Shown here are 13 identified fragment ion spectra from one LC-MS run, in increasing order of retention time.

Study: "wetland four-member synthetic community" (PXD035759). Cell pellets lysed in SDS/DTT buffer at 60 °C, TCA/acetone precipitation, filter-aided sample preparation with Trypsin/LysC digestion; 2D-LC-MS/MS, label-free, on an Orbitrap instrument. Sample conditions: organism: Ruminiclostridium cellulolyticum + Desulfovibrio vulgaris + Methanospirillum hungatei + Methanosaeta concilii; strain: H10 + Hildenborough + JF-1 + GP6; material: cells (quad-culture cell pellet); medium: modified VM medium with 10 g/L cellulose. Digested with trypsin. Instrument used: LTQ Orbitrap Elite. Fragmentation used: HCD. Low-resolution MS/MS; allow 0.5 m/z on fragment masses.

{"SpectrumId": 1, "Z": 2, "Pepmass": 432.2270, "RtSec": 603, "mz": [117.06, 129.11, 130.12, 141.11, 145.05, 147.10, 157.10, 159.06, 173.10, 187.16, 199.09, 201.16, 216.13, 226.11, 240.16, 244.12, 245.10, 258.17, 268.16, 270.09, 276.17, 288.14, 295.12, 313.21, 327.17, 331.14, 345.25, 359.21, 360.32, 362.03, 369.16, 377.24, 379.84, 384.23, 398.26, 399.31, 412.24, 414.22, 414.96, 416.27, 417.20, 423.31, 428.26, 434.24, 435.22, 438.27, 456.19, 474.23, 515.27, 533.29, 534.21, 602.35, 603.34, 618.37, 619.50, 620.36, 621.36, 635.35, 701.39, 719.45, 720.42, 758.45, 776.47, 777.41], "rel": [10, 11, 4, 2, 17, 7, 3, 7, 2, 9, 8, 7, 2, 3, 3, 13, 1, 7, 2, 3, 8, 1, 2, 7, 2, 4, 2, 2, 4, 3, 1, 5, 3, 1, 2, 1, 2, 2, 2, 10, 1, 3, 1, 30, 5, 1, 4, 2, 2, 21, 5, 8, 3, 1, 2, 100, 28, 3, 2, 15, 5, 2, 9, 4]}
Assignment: SGVSVGTEK - near certain
Peak identities:
* 117.06 = a2
* 129.11 = y1-H2O
* 145.05 = b2
* 147.10 = y1
* 226.11 = b3-H2O
* 244.12 = b3
* 276.17 = y2
* 313.21 = b4-H2O
* 331.14 = b4
* 359.21 = y3-H2O
* 377.24 = y3
* 416.27 = y4-H2O
* 423.31 = p-H2O++
* 434.24 = y4
* 435.22 = y4 isotope
* 515.27 = y5-H2O
* 533.29 = y5
* 534.21 = y5 isotope
* 602.35 = y6-H2O
* 620.36 = y6
* 621.36 = y6 isotope
* 719.45 = y7
* 720.42 = y7 isotope
* 776.47 = y8
* 777.41 = y8 isotope

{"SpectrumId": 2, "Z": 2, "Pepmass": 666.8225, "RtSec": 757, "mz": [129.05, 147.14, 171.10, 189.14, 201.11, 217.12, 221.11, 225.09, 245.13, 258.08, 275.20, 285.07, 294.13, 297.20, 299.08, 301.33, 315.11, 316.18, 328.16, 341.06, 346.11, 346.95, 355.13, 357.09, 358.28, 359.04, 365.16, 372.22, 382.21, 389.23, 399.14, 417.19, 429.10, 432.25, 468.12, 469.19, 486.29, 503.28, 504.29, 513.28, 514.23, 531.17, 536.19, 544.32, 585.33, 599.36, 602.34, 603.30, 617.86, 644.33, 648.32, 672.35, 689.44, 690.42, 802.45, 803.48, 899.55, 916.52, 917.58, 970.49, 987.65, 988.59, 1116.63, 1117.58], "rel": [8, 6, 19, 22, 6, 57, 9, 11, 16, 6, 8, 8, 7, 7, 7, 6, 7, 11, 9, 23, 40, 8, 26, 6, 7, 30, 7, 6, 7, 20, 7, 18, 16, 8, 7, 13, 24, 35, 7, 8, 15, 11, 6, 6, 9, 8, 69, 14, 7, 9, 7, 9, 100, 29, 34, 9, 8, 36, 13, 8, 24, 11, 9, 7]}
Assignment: TDEANISVNNQK - near certain
Peak identities:
* 129.05 = y1-H2O
* 147.14 = y1
* 189.14 = a2
* 217.12 = b2
* 258.08 = y2-NH3
* 275.20 = y2
* 328.16 = b3-H2O
* 346.11 = b3
* 372.22 = y3-NH3
* 389.23 = y3
* 399.14 = b4-H2O
* 417.19 = b4
* 486.29 = y4-NH3
* 503.28 = y4
* 504.29 = y4 isotope
* 513.28 = b5-H2O
* 514.23 = b5-NH3
* 531.17 = b5
* 585.33 = y5-NH3
* 602.34 = y5
* 603.30 = y5 isotope
* 644.33 = b6
* 672.35 = y6-NH3
* 689.44 = y6
* 690.42 = y6 isotope
* 802.45 = y7
* 803.48 = y7 isotope
* 899.55 = y8-NH3
* 916.52 = y8
* 917.58 = y8 isotope
* 970.49 = y9-NH3
* 987.65 = y9
* 988.59 = y9 isotope
* 1116.63 = y10
* 1117.58 = y10 isotope

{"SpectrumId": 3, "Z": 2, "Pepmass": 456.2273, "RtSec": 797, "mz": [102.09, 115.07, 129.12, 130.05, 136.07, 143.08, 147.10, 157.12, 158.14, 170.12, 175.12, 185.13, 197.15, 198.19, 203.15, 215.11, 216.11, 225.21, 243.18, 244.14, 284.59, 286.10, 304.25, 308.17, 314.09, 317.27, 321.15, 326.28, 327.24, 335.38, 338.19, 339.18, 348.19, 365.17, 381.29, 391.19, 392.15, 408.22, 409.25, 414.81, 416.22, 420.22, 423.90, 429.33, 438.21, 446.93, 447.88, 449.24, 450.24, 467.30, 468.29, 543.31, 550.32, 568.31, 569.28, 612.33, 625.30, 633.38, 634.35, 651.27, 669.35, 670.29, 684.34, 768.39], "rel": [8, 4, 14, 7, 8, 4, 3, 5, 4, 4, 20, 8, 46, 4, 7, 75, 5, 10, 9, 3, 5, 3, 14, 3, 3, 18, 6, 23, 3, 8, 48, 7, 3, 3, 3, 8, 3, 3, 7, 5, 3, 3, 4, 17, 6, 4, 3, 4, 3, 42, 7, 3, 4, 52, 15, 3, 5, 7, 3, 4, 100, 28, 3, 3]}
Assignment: EITTEYR - near certain
Peak identities:
* 102.09 = a1
* 136.07 = imm(Y)
* 157.12 = y1-H2O
* 175.12 = y1
* 215.11 = a2
* 225.21 = b2-H2O
* 243.18 = b2
* 321.15 = y2-NH3
* 326.28 = b3-H2O or y5-H2O++
* 338.19 = y2
* 449.24 = y3-H2O
* 467.30 = y3
* 468.29 = y3 isotope
* 550.32 = y4-H2O
* 568.31 = y4
* 569.28 = y4 isotope
* 651.27 = y5-H2O
* 669.35 = y5
* 670.29 = y5 isotope

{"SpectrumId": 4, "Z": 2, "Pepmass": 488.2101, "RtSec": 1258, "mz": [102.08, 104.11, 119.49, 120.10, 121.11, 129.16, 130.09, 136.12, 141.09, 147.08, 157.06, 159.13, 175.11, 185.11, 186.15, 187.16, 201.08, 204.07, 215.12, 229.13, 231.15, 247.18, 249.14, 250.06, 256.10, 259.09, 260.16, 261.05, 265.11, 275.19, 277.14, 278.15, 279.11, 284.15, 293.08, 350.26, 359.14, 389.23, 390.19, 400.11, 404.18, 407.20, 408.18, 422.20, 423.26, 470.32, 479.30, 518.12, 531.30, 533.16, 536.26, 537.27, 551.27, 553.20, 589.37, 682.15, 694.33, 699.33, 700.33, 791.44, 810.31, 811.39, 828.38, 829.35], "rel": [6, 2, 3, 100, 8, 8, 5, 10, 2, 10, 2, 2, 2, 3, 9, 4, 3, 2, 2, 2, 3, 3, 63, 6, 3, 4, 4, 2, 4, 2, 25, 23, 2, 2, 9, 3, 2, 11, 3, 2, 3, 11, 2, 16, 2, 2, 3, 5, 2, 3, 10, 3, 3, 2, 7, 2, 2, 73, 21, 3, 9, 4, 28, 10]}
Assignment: FEYEEMK - near certain
Peak identities:
* 104.11 = imm(M)
* 129.16 = y1-H2O
* 136.12 = imm(Y)
* 147.08 = y1
* 249.14 = a2
* 259.09 = b2-H2O
* 277.14 = b2
* 278.15 = y2
* 350.26 = y5++
* 389.23 = y3-H2O
* 407.20 = y3
* 408.18 = y3 isotope
* 422.20 = b3-H2O
* 423.26 = b3-H2O isotope
* 479.30 = p-H2O++
* 536.26 = y4
* 537.27 = y4 isotope
* 551.27 = b4-H2O
* 699.33 = y5
* 700.33 = y5 isotope
* 810.31 = y6-H2O
* 828.38 = y6
* 829.35 = b6

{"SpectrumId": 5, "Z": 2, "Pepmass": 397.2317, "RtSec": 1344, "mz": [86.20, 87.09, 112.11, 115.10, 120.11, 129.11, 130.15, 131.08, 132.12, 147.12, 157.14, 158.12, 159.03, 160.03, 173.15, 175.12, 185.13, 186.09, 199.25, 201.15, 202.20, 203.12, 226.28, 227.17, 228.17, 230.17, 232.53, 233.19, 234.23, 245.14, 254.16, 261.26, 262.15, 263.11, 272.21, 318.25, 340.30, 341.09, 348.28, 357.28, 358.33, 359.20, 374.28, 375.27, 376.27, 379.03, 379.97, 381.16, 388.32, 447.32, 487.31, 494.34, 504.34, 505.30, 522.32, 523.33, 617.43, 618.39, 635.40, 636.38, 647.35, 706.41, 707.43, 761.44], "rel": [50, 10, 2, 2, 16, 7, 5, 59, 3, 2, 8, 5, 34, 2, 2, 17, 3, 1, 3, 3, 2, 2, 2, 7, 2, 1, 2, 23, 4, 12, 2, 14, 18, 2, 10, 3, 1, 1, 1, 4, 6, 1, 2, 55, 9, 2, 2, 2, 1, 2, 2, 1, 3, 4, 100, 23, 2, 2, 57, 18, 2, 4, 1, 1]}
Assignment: SALFISR - near certain
Peak identities:
* 86.20 = imm(L/I)
* 120.11 = imm(F)
* 131.08 = a2
* 157.14 = y1-H2O
* 159.03 = b2
* 175.12 = y1
* 245.14 = y2-NH3
* 262.15 = y2
* 272.21 = b3
* 318.25 = y5++
* 357.28 = y3-H2O
* 375.27 = y3
* 376.27 = y3 isotope
* 505.30 = y4-NH3
* 522.32 = y4
* 523.33 = y4 isotope
* 618.39 = y5-NH3
* 635.40 = y5
* 636.38 = y5 isotope
* 706.41 = y6
* 707.43 = y6 isotope

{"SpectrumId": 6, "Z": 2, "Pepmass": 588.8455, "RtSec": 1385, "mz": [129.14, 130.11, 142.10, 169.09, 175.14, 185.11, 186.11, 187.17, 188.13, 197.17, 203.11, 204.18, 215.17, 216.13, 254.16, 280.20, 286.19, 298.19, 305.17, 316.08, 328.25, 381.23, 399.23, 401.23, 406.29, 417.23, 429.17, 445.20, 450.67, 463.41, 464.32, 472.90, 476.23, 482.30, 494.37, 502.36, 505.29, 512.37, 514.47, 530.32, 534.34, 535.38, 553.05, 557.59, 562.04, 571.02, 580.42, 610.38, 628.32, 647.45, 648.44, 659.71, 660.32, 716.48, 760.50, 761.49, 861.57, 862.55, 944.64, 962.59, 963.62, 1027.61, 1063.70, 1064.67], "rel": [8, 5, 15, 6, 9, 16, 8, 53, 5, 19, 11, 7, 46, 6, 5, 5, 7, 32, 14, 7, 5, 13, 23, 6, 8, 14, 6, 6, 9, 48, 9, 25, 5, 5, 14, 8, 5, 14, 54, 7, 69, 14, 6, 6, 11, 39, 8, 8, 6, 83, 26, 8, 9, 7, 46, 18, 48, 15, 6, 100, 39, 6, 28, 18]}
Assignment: ITTTLIAGTTGK - near certain
Peak identities:
* 129.14 = y1-H2O
* 187.17 = a2
* 197.17 = b2-H2O
* 204.18 = y2
* 215.17 = b2
* 298.19 = b3-H2O
* 305.17 = y3
* 399.23 = b4-H2O
* 406.29 = y4
* 417.23 = b4
* 445.20 = y5-H2O
* 463.41 = y5
* 464.32 = y5 isotope
* 472.90 = y10-H2O++
* 502.36 = a5
* 512.37 = b5-H2O
* 530.32 = b5
* 534.34 = y6
* 535.38 = y6 isotope
* 647.45 = y7
* 648.44 = y7 isotope
* 760.50 = y8
* 761.49 = y8 isotope
* 861.57 = y9
* 862.55 = y9 isotope
* 944.64 = y10-H2O
* 962.59 = y10
* 963.62 = y10 isotope
* 1063.70 = y11
* 1064.67 = y11 isotope

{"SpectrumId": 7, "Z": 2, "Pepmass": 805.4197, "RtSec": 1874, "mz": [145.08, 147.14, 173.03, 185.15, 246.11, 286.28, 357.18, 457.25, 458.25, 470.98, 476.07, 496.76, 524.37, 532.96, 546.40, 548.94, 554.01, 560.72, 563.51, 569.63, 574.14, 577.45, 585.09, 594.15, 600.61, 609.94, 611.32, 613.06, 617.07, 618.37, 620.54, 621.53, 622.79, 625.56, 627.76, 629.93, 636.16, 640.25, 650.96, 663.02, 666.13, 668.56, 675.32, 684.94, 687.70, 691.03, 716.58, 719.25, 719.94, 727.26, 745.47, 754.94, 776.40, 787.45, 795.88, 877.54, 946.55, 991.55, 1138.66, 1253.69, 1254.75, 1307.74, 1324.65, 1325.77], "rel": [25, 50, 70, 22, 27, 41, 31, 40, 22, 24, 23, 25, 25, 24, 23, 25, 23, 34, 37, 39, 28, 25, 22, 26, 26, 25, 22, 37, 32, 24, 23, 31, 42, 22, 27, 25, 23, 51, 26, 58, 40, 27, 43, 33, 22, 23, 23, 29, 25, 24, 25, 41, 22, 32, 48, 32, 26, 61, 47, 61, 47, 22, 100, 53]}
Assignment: TAIADFNTRYPNVK - near certain
Peak identities:
* 145.08 = a2
* 147.14 = y1
* 173.03 = b2
* 246.11 = y2
* 286.28 = b3
* 357.18 = b4
* 457.25 = y4
* 496.76 = y8++
* 577.45 = b10++
* 618.37 = y10-H2O++
* 620.54 = y5
* 663.02 = y11++
* 754.94 = y13++
* 776.40 = y6
* 877.54 = y7
* 991.55 = y8
* 1138.66 = y9
* 1253.69 = y10
* 1254.75 = y10 isotope
* 1307.74 = y11-NH3
* 1324.65 = y11
* 1325.77 = y11 isotope

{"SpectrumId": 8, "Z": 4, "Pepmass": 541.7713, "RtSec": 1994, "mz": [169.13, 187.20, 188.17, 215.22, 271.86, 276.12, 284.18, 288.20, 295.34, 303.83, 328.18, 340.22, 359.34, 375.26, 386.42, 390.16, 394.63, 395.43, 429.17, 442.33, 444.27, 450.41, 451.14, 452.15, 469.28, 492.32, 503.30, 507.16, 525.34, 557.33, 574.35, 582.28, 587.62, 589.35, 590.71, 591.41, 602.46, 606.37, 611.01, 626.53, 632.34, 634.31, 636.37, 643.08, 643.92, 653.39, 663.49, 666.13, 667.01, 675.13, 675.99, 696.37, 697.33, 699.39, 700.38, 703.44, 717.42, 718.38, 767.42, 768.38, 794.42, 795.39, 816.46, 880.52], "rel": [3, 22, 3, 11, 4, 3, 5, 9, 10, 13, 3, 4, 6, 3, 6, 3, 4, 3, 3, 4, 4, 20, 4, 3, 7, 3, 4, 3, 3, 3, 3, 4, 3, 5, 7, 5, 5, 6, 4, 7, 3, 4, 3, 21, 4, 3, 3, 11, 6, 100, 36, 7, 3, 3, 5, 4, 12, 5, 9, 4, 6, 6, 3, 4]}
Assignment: TLLNM(ox)QVPAGNELAGM(ox)AHHK - near certain
Peak identities:
* 187.20 = a2
* 215.22 = b2
* 284.18 = y2
* 295.34 = b5++
* 328.18 = b3
* 442.33 = b4
* 450.41 = y13+++
* 492.32 = y4
* 589.35 = b5
* 643.08 = b12++
* 666.13 = y13-H2O++
* 675.13 = y13++
* 696.37 = y6
* 697.33 = y6 isotope
* 700.38 = b6-NH3
* 717.42 = b6
* 718.38 = b6 isotope
* 767.42 = y7
* 768.38 = y7 isotope
* 816.46 = b7
* 880.52 = y8

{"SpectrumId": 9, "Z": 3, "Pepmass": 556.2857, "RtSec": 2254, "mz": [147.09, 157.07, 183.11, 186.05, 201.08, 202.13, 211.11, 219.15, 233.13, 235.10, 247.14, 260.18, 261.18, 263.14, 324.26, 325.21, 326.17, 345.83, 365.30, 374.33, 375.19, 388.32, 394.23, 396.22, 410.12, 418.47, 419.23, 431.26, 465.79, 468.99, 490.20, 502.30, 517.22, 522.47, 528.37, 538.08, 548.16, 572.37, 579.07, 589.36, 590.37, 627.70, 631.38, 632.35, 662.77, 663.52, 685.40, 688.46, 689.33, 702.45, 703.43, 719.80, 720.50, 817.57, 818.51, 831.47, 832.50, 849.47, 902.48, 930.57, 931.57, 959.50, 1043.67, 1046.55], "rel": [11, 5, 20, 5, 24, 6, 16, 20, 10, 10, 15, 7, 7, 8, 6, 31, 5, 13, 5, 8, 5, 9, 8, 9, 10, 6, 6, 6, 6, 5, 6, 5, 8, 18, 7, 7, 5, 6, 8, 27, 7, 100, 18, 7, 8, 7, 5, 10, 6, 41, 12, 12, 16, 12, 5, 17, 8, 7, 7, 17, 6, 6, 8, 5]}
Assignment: VFFINSGAEANEGAIK - near certain
Peak identities:
* 147.09 = y1
* 219.15 = a2
* 247.14 = b2
* 260.18 = y2
* 388.32 = y4
* 394.23 = b3
* 517.22 = y5
* 631.38 = y6
* 632.35 = y6 isotope
* 685.40 = y7-NH3
* 702.45 = y7
* 703.43 = y7 isotope
* 831.47 = y8
* 832.50 = y8 isotope
* 902.48 = y9
* 959.50 = y10
* 1046.55 = y11

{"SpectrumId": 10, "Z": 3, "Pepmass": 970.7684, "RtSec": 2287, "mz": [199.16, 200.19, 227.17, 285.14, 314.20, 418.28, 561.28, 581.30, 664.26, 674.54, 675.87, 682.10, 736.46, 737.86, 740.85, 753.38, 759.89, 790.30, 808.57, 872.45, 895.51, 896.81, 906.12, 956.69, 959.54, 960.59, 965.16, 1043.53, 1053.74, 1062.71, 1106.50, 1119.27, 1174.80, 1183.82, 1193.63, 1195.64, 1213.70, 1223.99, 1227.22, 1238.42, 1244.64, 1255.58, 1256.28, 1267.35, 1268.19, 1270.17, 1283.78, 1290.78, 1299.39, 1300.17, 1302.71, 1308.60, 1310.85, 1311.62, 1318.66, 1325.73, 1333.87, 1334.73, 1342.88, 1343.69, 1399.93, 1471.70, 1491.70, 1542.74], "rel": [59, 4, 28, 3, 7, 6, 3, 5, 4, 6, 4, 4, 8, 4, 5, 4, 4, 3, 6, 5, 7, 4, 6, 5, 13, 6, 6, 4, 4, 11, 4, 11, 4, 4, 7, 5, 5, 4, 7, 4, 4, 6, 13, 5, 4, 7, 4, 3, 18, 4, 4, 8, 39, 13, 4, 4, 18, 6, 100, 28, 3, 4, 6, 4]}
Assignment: IISSGSEIGNHSWAYDSM(ox)SGM(ox)SYSAIK - near certain
Peak identities:
* 199.16 = a2
* 227.17 = b2
* 418.28 = y4
* 581.30 = y5
* 674.54 = b7
* 736.46 = y13++
* 872.45 = y8
* 959.54 = y9
* 960.59 = y9 isotope
* 1062.71 = y19++
* 1106.50 = y10
* 1119.27 = y20++
* 1183.82 = y21++
* 1193.63 = y11
* 1227.22 = y22++
* 1255.58 = y23++
* 1299.39 = y24++
* 1308.60 = y12
* 1333.87 = y25-H2O++
* 1342.88 = y25++
* 1471.70 = y13
* 1542.74 = y14

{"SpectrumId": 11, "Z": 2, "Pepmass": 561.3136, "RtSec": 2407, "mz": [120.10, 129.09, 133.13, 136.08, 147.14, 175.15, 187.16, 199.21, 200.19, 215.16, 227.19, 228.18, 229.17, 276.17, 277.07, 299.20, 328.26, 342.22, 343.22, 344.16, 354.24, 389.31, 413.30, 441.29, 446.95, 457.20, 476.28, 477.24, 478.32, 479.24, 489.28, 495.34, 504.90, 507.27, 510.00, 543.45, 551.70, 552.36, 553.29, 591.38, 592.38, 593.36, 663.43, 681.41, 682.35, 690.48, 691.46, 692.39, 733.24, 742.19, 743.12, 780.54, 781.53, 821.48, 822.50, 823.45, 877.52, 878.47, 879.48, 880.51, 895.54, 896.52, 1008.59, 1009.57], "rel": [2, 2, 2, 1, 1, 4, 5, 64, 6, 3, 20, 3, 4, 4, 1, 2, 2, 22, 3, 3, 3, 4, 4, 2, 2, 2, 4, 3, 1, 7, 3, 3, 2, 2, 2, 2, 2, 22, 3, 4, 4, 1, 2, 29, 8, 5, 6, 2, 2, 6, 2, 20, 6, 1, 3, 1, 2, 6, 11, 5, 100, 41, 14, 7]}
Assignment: LLDVEYLTR - near certain
Peak identities:
* 136.08 = imm(Y)
* 175.15 = y1
* 199.21 = a2
* 227.19 = b2
* 276.17 = y2
* 342.22 = b3
* 389.31 = y3
* 413.30 = a4
* 441.29 = b4
* 681.41 = y5
* 682.35 = y5 isotope
* 780.54 = y6
* 781.53 = y6 isotope
* 878.47 = y7-NH3
* 895.54 = y7
* 896.52 = y7 isotope
* 1008.59 = y8
* 1009.57 = y8 isotope

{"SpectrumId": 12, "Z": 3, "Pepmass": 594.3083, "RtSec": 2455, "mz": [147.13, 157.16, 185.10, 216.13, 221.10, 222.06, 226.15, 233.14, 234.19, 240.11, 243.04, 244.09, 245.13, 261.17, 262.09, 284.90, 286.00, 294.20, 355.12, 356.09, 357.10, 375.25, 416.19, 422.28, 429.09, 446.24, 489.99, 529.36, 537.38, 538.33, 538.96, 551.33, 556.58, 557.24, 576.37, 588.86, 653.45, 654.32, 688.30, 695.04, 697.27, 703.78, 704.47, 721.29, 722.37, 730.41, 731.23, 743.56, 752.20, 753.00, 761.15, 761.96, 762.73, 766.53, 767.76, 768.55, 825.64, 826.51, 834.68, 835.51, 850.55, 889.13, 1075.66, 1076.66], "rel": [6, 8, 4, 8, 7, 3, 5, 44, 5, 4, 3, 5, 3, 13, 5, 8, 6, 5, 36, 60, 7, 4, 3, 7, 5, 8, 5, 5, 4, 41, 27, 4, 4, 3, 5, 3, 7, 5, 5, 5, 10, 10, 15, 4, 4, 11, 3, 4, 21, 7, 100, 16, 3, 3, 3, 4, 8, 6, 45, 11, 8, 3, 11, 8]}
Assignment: LFNTDDPKELADKFK - near certain
Peak identities:
* 147.13 = y1
* 233.14 = a2
* 261.17 = b2
* 294.20 = y2
* 375.25 = b3
* 422.28 = y3
* 489.99 = y8++
* 537.38 = y4
* 538.33 = y9++
* 653.45 = y11++
* 688.30 = b6-H2O
* 703.78 = y12++
* 752.20 = y13-H2O++
* 761.15 = y13++
* 834.68 = y14++
* 850.55 = y7
* 1075.66 = y9
* 1076.66 = y9 isotope

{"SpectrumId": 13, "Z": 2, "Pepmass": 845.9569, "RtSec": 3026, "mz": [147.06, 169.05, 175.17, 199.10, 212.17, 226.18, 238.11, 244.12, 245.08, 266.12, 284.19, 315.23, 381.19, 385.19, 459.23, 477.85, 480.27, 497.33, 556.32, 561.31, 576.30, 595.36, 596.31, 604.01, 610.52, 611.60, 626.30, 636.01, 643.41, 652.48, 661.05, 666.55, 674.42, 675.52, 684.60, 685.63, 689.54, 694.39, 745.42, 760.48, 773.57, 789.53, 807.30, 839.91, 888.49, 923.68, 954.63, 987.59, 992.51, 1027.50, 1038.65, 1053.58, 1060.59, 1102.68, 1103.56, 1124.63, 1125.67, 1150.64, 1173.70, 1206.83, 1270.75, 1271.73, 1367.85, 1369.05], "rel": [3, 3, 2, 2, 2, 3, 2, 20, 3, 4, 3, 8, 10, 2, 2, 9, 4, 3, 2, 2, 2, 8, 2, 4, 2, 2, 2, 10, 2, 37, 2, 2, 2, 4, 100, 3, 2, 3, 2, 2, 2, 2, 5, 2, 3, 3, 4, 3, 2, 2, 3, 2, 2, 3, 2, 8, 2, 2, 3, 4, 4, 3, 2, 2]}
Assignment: (pyro)-QIVPPADVDVIM(ox)VAPK - near certain
Peak identities:
* 147.06 = y1
* 226.18 = y2-H2O
* 244.12 = y2
* 315.23 = y3
* 561.31 = y5
* 636.01 = y12++
* 674.42 = y6
* 684.60 = y13++
* 773.57 = y7
* 888.49 = y8
* 987.59 = y9
* 1173.70 = y11
* 1270.75 = y12
* 1271.73 = y12 isotope